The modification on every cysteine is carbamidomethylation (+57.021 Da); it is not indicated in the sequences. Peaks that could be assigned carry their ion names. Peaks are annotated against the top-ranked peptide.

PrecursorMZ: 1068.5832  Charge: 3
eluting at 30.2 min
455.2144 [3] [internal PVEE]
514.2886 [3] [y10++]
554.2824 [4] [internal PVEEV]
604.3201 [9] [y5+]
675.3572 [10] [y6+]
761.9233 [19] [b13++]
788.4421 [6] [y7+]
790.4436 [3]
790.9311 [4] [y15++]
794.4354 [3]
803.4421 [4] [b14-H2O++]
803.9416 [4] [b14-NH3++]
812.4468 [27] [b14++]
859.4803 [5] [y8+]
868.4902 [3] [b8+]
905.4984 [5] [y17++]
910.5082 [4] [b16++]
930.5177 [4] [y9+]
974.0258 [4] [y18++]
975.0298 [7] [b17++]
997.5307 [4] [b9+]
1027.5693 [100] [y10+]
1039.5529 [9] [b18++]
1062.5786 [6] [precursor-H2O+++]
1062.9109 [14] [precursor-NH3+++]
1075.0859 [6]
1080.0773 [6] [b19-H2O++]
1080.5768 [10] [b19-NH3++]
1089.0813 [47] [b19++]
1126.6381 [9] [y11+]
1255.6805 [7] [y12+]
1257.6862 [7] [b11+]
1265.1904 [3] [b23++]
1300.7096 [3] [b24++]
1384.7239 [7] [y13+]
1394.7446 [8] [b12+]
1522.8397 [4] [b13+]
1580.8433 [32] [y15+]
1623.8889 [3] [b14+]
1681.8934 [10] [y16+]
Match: LVNNGEKLEFLHKTPVEEVPAAIAPFQGR - confident, 99%
Modified residues: none; Molecular formula: C146H231N39O42; Monoisotopic mass: 3202.7139 Da; Measured neutral mass: 3202.728 Da; Residues the ladder does not order: L1-L8, F10-L11, P15-V16, P25-R29

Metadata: The analysed material came from Homo sapiens. Sample details: strain: HEK293T; material: cells; treatment: MAGED2 R446C bait; genotype: MAGED2 R446C. The proteins were cleaved with trypsin. The peptide ions were fragmented by HCD.